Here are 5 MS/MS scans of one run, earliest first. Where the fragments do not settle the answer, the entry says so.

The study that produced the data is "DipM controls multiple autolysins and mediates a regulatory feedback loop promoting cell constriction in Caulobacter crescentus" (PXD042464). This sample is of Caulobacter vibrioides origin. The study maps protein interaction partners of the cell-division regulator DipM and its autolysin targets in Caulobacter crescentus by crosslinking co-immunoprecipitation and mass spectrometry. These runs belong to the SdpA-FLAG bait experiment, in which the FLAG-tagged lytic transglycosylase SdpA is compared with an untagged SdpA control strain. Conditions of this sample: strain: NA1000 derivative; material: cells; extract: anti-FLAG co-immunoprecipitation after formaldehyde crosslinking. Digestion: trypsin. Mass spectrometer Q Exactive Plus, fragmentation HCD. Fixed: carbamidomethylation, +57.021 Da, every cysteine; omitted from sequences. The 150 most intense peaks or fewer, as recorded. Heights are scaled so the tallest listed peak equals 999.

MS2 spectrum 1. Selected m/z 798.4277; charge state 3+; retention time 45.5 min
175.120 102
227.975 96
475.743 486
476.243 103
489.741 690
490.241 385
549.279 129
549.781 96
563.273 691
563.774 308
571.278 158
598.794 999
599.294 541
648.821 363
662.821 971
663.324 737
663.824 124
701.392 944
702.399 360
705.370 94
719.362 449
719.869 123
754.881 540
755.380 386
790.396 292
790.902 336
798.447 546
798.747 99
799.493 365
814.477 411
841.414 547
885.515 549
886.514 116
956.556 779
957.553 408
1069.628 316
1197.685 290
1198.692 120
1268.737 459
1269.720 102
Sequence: none found

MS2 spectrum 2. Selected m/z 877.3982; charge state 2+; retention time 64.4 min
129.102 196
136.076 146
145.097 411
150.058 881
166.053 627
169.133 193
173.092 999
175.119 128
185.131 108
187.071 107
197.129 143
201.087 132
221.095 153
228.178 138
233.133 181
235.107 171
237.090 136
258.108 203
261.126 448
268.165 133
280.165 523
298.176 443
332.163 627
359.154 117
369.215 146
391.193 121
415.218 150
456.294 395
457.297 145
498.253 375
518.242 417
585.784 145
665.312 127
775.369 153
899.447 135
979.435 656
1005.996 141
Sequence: M[Oxidation]IAWFGGAEPVTAEGAM (fairly high)
Backbone bonds with an ion: 7 of 16
From protein: Soluble lytic murein transglycosylase SdpA (sdpA, A0A0H3C7P1)
Residues: 141-157
Explained peaks:
y1	150.058
b9	979.435
b3	332.163
internal PVT-H2O	280.165
b2	261.126
internal PVT	298.176
b4	518.242
internal PVTAE	498.253
internal GAE	258.108
a2	233.133
y2	221.095
y8	775.369
internal PVTA	369.215
b2-CH4SO	197.129
b3-CH4SO	268.165
b5	665.312
internal TAEG	359.154

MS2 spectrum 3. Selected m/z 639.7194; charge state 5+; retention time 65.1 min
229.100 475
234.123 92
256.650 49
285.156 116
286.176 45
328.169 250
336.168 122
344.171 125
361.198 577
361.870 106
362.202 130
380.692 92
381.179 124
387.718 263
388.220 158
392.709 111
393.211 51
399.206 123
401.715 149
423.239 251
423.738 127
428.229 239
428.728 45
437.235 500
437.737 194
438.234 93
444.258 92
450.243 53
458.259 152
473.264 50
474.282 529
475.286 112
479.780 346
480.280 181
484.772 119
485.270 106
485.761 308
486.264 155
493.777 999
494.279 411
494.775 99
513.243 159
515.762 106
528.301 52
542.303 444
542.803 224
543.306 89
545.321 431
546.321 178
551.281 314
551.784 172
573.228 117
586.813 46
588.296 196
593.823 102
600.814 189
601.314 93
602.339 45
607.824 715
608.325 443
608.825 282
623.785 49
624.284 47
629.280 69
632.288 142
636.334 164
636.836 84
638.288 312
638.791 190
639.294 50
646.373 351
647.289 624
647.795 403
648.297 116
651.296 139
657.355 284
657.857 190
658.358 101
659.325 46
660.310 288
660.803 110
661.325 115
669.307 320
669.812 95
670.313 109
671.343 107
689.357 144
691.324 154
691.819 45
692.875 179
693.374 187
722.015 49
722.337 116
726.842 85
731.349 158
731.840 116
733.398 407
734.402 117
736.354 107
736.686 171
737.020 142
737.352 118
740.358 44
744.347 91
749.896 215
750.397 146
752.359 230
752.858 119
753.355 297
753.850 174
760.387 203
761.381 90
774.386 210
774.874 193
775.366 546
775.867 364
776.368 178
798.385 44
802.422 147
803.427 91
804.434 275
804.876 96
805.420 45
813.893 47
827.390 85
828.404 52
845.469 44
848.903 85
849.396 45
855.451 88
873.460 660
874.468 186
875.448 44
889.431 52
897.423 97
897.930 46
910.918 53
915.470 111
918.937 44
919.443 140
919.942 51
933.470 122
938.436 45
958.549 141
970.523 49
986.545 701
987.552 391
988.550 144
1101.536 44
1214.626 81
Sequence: RKGMDTLALPMVANFPAPPTEEASTAIWR with an aluminium ion in place of three protons (+23.958 Da); the site is not settled (fairly high)
From protein: Soluble lytic murein transglycosylase SdpA (sdpA, A0A0H3C7P1)
Residues: 277-305
Explained peaks:
b9++	493.777
b11++	607.824
b9	986.545
b8	873.460
y2	361.198
y14++	775.366
y3	474.282
b8++	437.235
internal PM	229.100
b10++	542.303
b11++ 13C	608.325
y4	545.321
b9++ 13C	494.279
y6	733.398
b9 13C	987.552
y14++ 13C	775.867
y5	646.373
b12++	657.355
b11++ 13C2	608.825
y7	804.434
internal PMV	328.169
b8-H2O++	428.229
b10++ 13C	542.803
b14++	749.896
b5	588.296
b8++ 13C	437.737
b12++ 13C	657.857
b13++ 13C	693.374
b8 13C	874.468
b13++	692.875
y14++ 13C2	776.368
y4 13C	546.321
y12++	691.324
b7++	401.715
b7	802.422
b14++ 13C	750.397
b9 13C2	988.550
a9	958.549
b10+++ 13C	362.202
y2-NH3	344.171
internal PMVA	399.206
b6-H2O++	336.168
y8	933.470
b9-H2O++	484.772
y6 13C	734.402
internal VAN	285.156
y3 13C	475.286
b7-H2O++	392.709
y8-H2O	915.470
b9-H2O++ 13C	485.270
b10+++	361.870
b12++ 13C2	658.358
b8++ 13C2	438.234
b7 13C	803.427
b10++ 13C2	543.306
b8-H2O	855.451
y15++	848.903
y13++	726.842
b11	1214.626
b7-H2O++ 13C	393.211
b4	473.264
b8-H2O++ 13C	428.728
internal TLA	286.176
a8	845.469

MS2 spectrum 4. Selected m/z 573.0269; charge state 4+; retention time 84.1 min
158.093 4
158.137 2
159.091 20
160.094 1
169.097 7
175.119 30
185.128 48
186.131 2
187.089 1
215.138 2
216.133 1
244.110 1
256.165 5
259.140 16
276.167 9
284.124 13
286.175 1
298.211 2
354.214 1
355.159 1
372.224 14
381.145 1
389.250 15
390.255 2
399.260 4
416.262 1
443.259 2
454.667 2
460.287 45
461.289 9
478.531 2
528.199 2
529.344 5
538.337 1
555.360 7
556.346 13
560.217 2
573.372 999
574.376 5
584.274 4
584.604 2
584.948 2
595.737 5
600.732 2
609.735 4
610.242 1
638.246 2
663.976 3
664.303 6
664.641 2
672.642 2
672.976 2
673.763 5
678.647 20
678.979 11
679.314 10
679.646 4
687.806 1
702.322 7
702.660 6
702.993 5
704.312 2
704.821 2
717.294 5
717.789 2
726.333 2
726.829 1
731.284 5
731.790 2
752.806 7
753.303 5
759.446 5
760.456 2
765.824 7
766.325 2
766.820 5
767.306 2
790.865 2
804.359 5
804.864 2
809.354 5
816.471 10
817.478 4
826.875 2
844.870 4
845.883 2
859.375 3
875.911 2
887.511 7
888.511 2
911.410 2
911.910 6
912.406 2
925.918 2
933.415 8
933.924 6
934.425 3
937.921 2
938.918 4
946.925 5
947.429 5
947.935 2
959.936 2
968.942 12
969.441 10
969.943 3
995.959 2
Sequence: ALAPADVAESEFYAGWIALTR, carrying a calcium ion in place of two protons (+37.947 Da) at an undetermined site (fairly high)
From protein: Soluble lytic murein transglycosylase SdpA (sdpA, A0A0H3C7P1)
Residues: 332-352
Explained peaks:
b2	185.128
y4	460.287
y1	175.119
imm. W	159.091
y2-NH3	259.140
y3	389.250
y3-NH3	372.224
internal PAD	284.124
y5-NH3	556.346
y17++	968.942
y7	816.471
y17++ 13C	969.441
y2	276.167
y4 13C	461.289
y16++	933.415
y8	887.511
internal AP	169.097
y5-H2O	555.360
y16++ 13C	933.924
y6	759.446
b3	256.165
y7 13C	817.478
internal IALT	399.260
y1-NH3	158.093
y17++ 13C2	969.943
y16++ 13C2	934.425
y15++	875.911
internal LT	215.138
y8 13C	888.511
y4-NH3	443.259
internal IAL	298.211
b2 13C	186.131
y3 13C	390.255
y17-H2O++	959.936
y12++	726.333
y13++	790.865
y6 13C	760.456
y12++ 13C	726.829
internal APAD	355.159
internal ALT	286.175
internal GW	244.110
imm. W 13C	160.094

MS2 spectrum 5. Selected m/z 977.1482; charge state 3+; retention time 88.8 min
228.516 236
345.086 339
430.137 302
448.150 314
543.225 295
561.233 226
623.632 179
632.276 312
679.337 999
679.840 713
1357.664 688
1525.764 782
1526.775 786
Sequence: [Carbamyl]-GMDTLALPMVANFPAPPTEEASTAIWR (low)
Explained peaks:
y12++	679.337
y14 13C	1526.775
y14	1525.764
y12++ 13C	679.840
y12	1357.664
b4	448.150
b6	632.276
b4-H2O	430.137
b5-H2O	543.225
b5	561.233